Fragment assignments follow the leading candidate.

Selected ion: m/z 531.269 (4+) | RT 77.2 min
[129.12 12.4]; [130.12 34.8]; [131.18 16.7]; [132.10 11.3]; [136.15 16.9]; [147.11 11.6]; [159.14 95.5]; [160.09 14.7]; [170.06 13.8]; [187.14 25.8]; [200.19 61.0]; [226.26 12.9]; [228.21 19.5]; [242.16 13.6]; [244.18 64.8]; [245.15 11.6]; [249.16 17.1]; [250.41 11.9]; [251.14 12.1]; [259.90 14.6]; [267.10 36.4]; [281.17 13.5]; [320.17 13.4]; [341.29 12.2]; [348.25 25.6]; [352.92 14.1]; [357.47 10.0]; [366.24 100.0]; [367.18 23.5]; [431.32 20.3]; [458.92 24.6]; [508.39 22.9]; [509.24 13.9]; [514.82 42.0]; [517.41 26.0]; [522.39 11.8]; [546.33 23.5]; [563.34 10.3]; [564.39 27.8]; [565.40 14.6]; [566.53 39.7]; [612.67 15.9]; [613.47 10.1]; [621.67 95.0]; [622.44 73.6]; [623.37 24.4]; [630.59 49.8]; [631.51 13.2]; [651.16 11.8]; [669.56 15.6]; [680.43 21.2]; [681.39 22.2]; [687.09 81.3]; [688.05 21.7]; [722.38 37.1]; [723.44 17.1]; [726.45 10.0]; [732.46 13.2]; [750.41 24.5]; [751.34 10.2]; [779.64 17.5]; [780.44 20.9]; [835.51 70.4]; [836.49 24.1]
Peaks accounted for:
129.12  y1-H2O
130.12  y1-NH3
136.15  Imm-Y
147.11  y1
159.14  Imm-W
244.18  y2
249.16  b2-H2O
267.10  b2
348.25  b3-H2O
366.24  b3
367.18  b3 isotope
517.41  y4
546.33  b5-H2O
564.39  b5
566.53  y9++
630.59  y10++
680.43  y5
687.09  y11++
750.41  b6
751.34  b6 isotope
Candidate: EHVPTWLQNTHVYSWPK - near certain
Calculated mass: 2121.0432 Da; Matched intensity: 43%; Neutral mass: 2121.047 Da; Order taken from the database: E1-H2, P4-T5, N9-V12, S14-W15

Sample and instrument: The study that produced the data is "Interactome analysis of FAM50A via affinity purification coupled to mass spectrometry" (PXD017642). The material is from Homo sapiens. Sample details: strain: HEK-293T/17; material: cells, whole-cell extract; extract: streptavidin affinity purification, on-bead tryptic digest. Digest: trypsin. The instrument in this experiment was Orbitrap Fusion; ions were fragmented by HCD. Fragment m/z values are accurate only to about 0.5.